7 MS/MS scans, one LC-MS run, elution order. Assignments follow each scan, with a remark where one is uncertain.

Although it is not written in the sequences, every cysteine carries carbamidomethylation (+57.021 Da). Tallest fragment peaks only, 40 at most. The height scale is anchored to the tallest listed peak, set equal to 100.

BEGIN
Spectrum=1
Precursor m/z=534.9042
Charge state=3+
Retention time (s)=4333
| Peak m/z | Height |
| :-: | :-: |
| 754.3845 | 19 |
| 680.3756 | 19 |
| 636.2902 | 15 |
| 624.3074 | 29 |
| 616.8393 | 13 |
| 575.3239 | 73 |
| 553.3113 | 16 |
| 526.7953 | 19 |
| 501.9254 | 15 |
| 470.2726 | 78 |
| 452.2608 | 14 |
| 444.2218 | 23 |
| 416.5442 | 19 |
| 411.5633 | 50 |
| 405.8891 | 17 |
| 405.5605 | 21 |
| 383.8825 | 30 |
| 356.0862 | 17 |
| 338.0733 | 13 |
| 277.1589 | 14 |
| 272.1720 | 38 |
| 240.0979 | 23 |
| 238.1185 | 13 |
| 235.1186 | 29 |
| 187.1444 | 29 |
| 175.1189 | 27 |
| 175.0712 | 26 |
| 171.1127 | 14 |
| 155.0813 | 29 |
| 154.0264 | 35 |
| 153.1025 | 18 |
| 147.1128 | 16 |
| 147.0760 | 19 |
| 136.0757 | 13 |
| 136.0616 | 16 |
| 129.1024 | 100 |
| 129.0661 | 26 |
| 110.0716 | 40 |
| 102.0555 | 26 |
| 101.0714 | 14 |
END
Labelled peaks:
470.2726	y4+
575.3239	y11-H3PO4++
272.1720	y2+
624.3074	y11++
175.1189	y1+
175.0712	b2+
526.7953	y10-H3PO4++
147.0760	a2+
754.3845	y7-H3PO4+
416.5442	y11+++
356.0862	b3+
553.3113	y5-H3PO4+
452.2608	y4-H2O+
277.1589	y5-H3PO4++
338.0733	b3-H2O+
Suggested sequence: SST[Phospho]PGLKSNT[Phospho]PTPR
Certainty: 70%
Could also be: S[Phospho]STPGLKSNT[Phospho]PTPR (15%); SS[Phospho]TPGLKSNT[Phospho]PTPR (5%)
Species: Homo sapiens

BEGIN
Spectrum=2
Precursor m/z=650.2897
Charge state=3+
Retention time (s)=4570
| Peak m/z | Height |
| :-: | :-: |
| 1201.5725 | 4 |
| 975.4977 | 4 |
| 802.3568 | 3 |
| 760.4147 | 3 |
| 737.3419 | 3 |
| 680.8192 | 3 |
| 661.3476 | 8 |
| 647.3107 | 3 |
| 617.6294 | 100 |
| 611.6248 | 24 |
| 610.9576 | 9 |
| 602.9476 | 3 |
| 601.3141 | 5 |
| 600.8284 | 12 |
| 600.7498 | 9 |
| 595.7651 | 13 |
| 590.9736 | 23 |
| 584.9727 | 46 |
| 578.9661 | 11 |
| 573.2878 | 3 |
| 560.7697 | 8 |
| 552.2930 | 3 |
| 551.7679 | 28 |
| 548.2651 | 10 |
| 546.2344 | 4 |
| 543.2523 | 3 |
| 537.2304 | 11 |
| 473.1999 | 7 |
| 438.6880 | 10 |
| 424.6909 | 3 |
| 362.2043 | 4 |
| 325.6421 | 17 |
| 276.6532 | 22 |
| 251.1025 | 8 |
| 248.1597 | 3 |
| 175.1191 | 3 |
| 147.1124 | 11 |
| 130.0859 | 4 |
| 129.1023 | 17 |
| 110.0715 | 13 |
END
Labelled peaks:
617.6294	parent-H3PO4+++
129.1023	y1-H2O+
325.6421	b5-H3PO4++
595.7651	b10-H3PO4++
147.1124	y1+
438.6880	b7-H3PO4++
548.2651	y5+
661.3476	y6+
601.3141	y11++
975.4977	y9+
130.0859	y1-NH3+
362.2043	y3+
546.2344	b9-H3PO4++
802.3568	b14-H3PO4++
248.1597	y2+
760.4147	y7+
680.8192	b12-H3PO4++
Suggested sequence: TRS[Phospho]RS[Phospho]PESQVIGENTK
Certainty: 60%
Could also be: T[Phospho]RSRS[Phospho]PESQVIGENTK (35%); T[Phospho]RS[Phospho]RSPESQVIGENTK (5%)
Species: Homo sapiens

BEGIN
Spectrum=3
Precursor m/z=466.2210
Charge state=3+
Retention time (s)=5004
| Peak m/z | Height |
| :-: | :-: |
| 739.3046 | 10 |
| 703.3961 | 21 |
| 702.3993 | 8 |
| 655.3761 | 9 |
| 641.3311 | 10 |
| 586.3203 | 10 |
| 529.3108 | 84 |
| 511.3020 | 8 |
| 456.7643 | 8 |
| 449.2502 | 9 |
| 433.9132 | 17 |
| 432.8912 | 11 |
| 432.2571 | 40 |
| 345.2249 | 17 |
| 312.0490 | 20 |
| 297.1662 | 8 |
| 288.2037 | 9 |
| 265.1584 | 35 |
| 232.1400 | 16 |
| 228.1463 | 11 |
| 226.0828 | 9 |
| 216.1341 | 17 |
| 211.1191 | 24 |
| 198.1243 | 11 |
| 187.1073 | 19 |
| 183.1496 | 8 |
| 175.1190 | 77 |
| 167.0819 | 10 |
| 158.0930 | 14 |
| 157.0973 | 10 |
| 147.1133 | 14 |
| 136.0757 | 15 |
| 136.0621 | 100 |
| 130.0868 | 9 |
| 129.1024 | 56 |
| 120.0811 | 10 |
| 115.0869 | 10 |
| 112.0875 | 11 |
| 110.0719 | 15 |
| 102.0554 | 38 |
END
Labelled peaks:
529.3108	y5+
175.1190	y1+
432.2571	y4+
102.0554	Imm-E
265.1584	y5++
345.2249	y3+
216.1341	b2+
232.1400	y2+
158.0930	y1-NH3+
112.0875	Imm-R-NH3
198.1243	b2-H2O+
641.3311	b6-H3PO4+
739.3046	b6+
511.3020	y5-H2O+
Suggested sequence: KSS[Phospho]LENEPSLGR
Certainty: 90%
Could also be: KS[Phospho]SLENEPSLGR (10%)
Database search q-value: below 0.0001 | Species: Homo sapiens | Residues whose order the peaks leave open: K1-S2, S3-N6

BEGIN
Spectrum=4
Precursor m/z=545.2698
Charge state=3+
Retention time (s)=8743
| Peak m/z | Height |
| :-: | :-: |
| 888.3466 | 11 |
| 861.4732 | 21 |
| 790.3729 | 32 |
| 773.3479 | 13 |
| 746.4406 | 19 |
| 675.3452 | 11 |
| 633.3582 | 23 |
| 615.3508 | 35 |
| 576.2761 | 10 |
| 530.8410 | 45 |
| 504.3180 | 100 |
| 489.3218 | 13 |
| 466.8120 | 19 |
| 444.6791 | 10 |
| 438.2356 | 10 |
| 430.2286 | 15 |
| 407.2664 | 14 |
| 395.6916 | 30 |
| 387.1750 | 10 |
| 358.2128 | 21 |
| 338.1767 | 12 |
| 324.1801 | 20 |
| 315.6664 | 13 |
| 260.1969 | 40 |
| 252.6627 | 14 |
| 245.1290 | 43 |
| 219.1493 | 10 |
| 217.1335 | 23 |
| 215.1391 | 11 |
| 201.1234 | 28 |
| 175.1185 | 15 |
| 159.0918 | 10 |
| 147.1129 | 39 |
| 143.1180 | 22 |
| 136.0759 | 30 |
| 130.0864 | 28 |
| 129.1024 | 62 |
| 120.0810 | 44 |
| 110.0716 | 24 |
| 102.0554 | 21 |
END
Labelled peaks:
504.3180	y4+
129.1024	b2++
120.0810	Imm-F
245.1290	internal-PF
260.1969	y2+
147.1129	y1+
615.3508	y5-H2O+
790.3729	b7-H3PO4+
395.6916	b7-H3PO4++
136.0759	Imm-Y
130.0864	y1-NH3+
217.1335	internal-PF-CO
633.3582	y5+
102.0554	Imm-E
358.2128	internal-PFL
861.4732	y7+
746.4406	y6+
407.2664	y3+
252.6627	y4++
338.1767	b6-H3PO4++
675.3452	b6-H3PO4+
888.3466	b7+
444.6791	b7++
Suggested sequence: KKYS[Phospho]DADIEPFLK
Certainty: 99%
Species: Homo sapiens | Residues whose order the peaks leave open: Y3-A6

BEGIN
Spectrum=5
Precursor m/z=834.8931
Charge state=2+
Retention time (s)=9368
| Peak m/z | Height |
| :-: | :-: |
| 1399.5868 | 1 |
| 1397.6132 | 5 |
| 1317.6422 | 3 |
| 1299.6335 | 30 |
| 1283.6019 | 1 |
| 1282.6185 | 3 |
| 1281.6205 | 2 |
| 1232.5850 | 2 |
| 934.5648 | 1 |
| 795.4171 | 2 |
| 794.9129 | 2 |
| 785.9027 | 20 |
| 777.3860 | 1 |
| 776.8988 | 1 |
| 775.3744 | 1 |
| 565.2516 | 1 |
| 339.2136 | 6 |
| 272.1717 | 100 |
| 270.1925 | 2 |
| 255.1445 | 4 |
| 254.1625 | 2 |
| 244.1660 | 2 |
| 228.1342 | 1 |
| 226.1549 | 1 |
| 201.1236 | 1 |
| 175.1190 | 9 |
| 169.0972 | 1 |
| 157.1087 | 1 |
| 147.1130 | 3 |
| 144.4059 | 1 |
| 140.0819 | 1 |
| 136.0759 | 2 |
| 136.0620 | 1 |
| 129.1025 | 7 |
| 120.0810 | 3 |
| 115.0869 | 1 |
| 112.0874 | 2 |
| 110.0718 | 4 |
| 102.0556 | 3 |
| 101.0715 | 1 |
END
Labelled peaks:
272.1717	y2+
1299.6335	b13-H3PO4+
785.9027	parent-H3PO4++
175.1190	y1+
339.2136	b3-H3PO4+
1397.6132	b13+
255.1445	y2-NH3+
120.0810	Imm-F
102.0556	Imm-E
254.1625	y2-H2O+
1232.5850	y12+
270.1925	b2+
112.0874	Imm-R-NH3
565.2516	b5+
1399.5868	y13+
157.1087	y1-H2O+
775.3744	y7+
Suggested sequence: RIS[Phospho]GASELGPFSDPR
Certainty: 90%
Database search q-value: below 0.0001 | Species: Homo sapiens | Residues whose order the peaks leave open: R1-I2, G4-A5, S6-L8, G9-D13

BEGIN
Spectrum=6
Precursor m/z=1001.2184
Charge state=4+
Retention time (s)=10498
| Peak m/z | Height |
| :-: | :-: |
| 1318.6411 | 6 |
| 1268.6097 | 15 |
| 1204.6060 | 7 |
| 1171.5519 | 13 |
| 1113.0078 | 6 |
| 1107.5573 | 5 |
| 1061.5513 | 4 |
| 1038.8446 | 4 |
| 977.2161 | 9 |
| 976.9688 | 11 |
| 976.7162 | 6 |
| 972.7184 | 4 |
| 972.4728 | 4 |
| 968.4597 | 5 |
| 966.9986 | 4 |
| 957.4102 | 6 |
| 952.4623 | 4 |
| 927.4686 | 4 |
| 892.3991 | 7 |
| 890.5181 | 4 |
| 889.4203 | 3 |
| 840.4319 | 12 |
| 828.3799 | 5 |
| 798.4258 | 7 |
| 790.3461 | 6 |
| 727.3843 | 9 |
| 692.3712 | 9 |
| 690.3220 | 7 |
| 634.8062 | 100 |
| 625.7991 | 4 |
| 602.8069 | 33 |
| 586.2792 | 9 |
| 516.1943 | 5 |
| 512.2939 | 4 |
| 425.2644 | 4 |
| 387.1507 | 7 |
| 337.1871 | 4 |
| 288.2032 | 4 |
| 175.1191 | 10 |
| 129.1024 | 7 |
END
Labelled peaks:
634.8062	y11++
602.8069	y11-CH4SO++
1268.6097	y11+
1171.5519	y10+
840.4319	b15-H3PO4++
976.9688	parent-H3PO4++++ isotope
175.1191	y1+
586.2792	y10++
727.3843	y6+
977.2161	parent-H3PO4++++ 2nd isotope
892.3991	y16++
690.3220	y12-H2O++
387.1507	internal-PSSD
798.4258	y7+
1204.6060	y11-CH4SO+
976.7162	parent-H3PO4++++
1318.6411	b25-H3PO4++
790.3461	b7-H3PO4+
1113.0078	y21++
516.1943	internal-PSSDE
1107.5573	y10-CH4SO+
425.2644	y3+
288.2032	y2+
1038.8446	y29+++
512.2939	y4+
927.4686	y8+
625.7991	y11-H2O++
966.9986	b18-H3PO4++
889.4203	b15++
Suggested sequence: NS[Phospho]PVTKT[Phospho]PPRDLPTIPGVTSPSSDEPPM[Oxidation]EASQSHLR
Certainty: 65%
Could also be: NS[Phospho]PVT[Phospho]KTPPRDLPTIPGVTSPSSDEPPM[Oxidation]EASQSHLR (15%)

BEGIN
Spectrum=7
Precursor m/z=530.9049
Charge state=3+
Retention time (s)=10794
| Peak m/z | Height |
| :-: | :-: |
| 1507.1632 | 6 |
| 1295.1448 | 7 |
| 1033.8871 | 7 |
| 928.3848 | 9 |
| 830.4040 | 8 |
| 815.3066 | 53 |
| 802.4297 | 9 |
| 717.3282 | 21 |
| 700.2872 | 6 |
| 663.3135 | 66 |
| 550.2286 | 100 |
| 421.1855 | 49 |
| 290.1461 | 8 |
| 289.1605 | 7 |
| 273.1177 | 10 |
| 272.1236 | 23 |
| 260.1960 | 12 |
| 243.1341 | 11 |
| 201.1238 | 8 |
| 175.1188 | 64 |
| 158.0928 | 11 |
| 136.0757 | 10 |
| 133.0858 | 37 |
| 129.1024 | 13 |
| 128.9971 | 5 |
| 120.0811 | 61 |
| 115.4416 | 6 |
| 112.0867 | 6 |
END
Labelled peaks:
550.2286	y4+
663.3135	y5+
175.1188	y1+
120.0811	Imm-F
815.3066	b7+
421.1855	y3+
717.3282	b7-H3PO4+
158.0928	y1-NH3+
243.1341	internal-LE
273.1177	y2-NH3+
928.3848	b8+
290.1461	y2+
112.0867	Imm-R-NH3
700.2872	b6+
Suggested sequence: ARS[Phospho]GTFDLLEMDR
Certainty: 80%
Could also be: ARSGT[Phospho]FDLLEMDR (15%)
Species: Homo sapiens

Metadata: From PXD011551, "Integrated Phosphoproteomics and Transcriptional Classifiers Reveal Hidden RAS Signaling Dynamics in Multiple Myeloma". Organism(s): Homo sapiens. Cells lysed in guanidine HCl, trypsin digested, desalted on C18, phosphopeptides enriched by Fe3+-IMAC; nanoLC 3.5 h gradient on C18, Q Exactive Plus, data-dependent HCD, label-free. The sample: health: multiple myeloma; strain: MM.1S; extract: phosphopeptide enrichment (Fe3+-IMAC). The peptides result from digestion with trypsin. These are HCD spectra acquired on Q Exactive Plus.